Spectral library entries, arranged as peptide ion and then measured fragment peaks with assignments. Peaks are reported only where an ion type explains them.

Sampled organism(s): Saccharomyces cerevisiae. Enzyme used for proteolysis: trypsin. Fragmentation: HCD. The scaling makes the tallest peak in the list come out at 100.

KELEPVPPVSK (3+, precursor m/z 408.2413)
101.108; 4 (a1)
102.056; 7 (imm E)
129.103; 28 (y1-H2O)
130.087; 4 (y1-NH3)
147.113; 11 (y1)
167.119; 4 (PP-CO internal)
169.134; 18 (PV-CO internal)
195.114; 7 (PP internal)
197.129; 10 (PV internal)
215.637; 3 (y4++)
216.136; 5 (y2-H2O)
227.105; 4 (EP internal)
234.146; 23 (y2)
240.136; 5 (b2-H2O)
243.135; 3 (EL internal)
258.147; 10 (b2)
264.164; 32 (y5++)
284.163; 5 (PVS internal)
294.183; 8 (PVP internal)
333.214; 5 (y3)
353.219; 3 (b3-H2O)
371.231; 9 (b3)
381.216; 7 (PPVS internal)
430.269; 35 (y4)
472.279; 3 (a4)
482.262; 12 (b4-H2O)
500.274; 65 (b4)
509.306; 8 (y5-H2O)
527.321; 100 (y5)
597.327; 31 (b5)
668.401; 5 (a6)
696.393; 9 (b6)
Confidence: secure